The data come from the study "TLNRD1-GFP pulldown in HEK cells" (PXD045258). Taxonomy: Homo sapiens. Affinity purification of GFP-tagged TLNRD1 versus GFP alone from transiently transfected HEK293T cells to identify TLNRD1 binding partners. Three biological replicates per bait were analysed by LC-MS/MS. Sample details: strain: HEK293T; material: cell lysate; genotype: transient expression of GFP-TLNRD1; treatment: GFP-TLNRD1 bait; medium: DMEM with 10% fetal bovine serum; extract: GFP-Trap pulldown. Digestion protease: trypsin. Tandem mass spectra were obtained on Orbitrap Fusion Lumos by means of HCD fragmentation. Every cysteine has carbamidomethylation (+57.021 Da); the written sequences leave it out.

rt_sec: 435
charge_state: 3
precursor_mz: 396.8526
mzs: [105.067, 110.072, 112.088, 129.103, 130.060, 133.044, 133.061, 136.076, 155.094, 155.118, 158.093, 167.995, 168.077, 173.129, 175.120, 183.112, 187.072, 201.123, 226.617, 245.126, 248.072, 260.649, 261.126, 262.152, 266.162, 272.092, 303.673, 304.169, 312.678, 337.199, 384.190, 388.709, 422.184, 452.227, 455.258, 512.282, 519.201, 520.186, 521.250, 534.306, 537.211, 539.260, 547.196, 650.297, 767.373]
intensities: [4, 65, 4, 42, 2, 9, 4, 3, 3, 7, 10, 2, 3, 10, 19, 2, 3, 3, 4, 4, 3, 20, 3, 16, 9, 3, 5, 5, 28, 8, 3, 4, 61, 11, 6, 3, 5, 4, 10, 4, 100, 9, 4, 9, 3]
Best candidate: HKADSLDCSR
Confidence: 0.98
Mods: only the fixed ones
Chemical formula: C46H77N17O18S
Mass error: +0.5 ppm
Bonds covered: 8 of 9
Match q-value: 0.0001
Protein match: Ribosome biogenesis protein BMS1 homolog (BMS1, Q14692)
Protein positions: 727-736
Organism: Homo sapiens
Measured neutral mass: 1187.536 Da
Order not shown by the fragments: H1-K2
Peak labels:
110.072: Imm-H
112.088: Imm-R-NH3
133.044: Imm-C(cam)
158.093: y1-NH3
173.129: internal-SL-CO
175.120: y1
183.112: internal-SL-H2O
187.072: internal-AD
201.123: internal-SL
226.617: b4++
245.126: y2-NH3
248.072: internal-CS
261.126: b5-H2O++
262.152: y2
266.162: b2
337.199: b3
384.190: b7++
422.184: y3
452.227: b4
519.201: y4-H2O
520.186: y4-NH3
521.250: b5-H2O
537.211: y4
539.260: b5
650.297: y5
767.373: b7